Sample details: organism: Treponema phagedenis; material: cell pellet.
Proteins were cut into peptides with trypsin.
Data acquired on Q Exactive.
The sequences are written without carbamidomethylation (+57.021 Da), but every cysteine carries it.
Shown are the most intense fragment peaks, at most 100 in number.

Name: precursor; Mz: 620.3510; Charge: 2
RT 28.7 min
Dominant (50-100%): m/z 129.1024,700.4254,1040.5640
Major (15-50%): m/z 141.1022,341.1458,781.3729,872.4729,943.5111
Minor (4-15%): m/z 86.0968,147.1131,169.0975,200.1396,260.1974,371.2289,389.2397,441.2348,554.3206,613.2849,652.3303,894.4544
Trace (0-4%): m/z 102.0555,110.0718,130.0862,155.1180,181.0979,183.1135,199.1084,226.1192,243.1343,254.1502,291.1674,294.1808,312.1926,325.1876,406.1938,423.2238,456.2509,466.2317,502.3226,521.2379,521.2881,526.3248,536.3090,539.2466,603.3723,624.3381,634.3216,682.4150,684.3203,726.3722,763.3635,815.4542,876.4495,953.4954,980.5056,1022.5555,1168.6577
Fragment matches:
mz,ion
147.1131,y(1)
260.1974,y(2)
389.2397,y(3)
502.3226,y(4)
603.3723,y(5)
700.4254,y(6)
815.4542,y(7)
872.4729,y(8)
943.5111,y(9)
1040.5640,y(10)
1168.6577,y(11)
200.1396,b(2)
980.5056,b(10)
129.1024,y(1)-H2O
130.0862,y(1)-NH3
371.2289,y(3)-H2O
682.4150,y(6)-H2O
1022.5555,y(10)-H2O
183.1135,b(2)-NH3
141.1022,internal PA-CO
169.0975,internal PA
181.0979,internal PT-H2O
199.1084,internal PT
226.1192,internal PAG
243.1343,internal IE
294.1808,internal PTI-H2O
312.1926,internal PTI
341.1458,internal PAGD
441.2348,internal PTIE
539.2466,internal PAGDPT
554.3206,internal PTIEL
86.0968,imm. L/I
102.0555,imm. E
Peptide: AKPAGDPTIELK
Confidence in the match: high, 99%
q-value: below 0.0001; Protein: Hsp70 family protein (FUT82_10925, A0A0B7GT10); Protein positions: 66-77; Measured neutral mass: 1238.687 Da; Order taken from the database: none